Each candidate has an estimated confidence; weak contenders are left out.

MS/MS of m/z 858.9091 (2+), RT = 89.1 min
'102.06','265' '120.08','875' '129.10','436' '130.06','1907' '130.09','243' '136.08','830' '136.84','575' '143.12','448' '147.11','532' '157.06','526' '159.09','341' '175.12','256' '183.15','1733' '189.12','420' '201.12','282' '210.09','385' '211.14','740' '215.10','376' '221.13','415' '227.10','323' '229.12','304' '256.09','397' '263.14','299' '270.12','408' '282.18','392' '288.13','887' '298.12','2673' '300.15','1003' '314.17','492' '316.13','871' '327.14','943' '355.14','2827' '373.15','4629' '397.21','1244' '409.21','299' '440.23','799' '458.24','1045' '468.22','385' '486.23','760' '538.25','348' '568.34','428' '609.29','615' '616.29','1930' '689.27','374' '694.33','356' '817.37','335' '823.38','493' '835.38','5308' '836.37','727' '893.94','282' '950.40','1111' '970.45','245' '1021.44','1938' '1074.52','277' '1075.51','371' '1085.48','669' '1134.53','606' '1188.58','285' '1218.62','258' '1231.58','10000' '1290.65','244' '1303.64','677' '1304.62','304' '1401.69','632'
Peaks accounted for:
| m/z | ion |
|---|---|
| 1231.58 | y11 |
| 835.38 | y7 |
| 373.15 | b3 |
| 355.14 | b3-H2O |
| 298.12 | b2-H2O |
| 1021.44 | y9 |
| 616.29 | y11++ |
| 183.15 | int. LP-CO |
| 397.21 | int. PIAD |
| 950.40 | y8 |
| 458.24 | a4 |
| 300.15 | int. IAD |
| 288.13 | a2 |
| 120.08 | immonium F |
| 316.13 | b2 |
| 486.23 | b4 |
| 211.14 | int. LP |
| 1401.69 | y13 |
| 609.29 | y5 |
| 1134.53 | y10 |
| 147.11 | y1 |
| 129.10 | y1-H2O |
| 282.18 | int. PIA |
| 468.22 | b4-H2O |
| 689.27 | int. PEAEFD |
| 538.25 | y4 |
| 159.09 | immonium W |
| 817.37 | y7-H2O |
| 227.10 | int. PE |
| 409.21 | y3 |
| 102.06 | a1 |
| 130.09 | y1-NH3 |
Possible sequences:
1. EWGLPIADPEAEFDK 0.99
Formula: C79H113N17O26 | Mass error: -0.4 ppm | Intensity explained: 74% | Cleavages seen: 11 of 14 | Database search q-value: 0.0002 | Protein match: EF-hand domain-containing protein (Mp_5g20600, A0AAF6BKG3) | Protein positions: 131-145 | Taxon: Marchantia polymorpha | Observed mass: 1715.804 Da | Residues the ladder does not order: E1-W2, P9-E10, F13-D14

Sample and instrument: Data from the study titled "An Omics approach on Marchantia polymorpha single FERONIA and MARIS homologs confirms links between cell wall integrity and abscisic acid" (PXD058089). The sample was obtained from Marchantia polymorpha. Experimental condition: run type: fraction series; material: thallus with rhizoids; pooled conditions: Tak-1, Tak-2, Mpfer-1, Mpmri-1; extract: strong cation exchange fractionation; fraction: SCX fraction 6. Enzymatic digestion was performed using trypsin. Setup: Q Exactive Plus, HCD.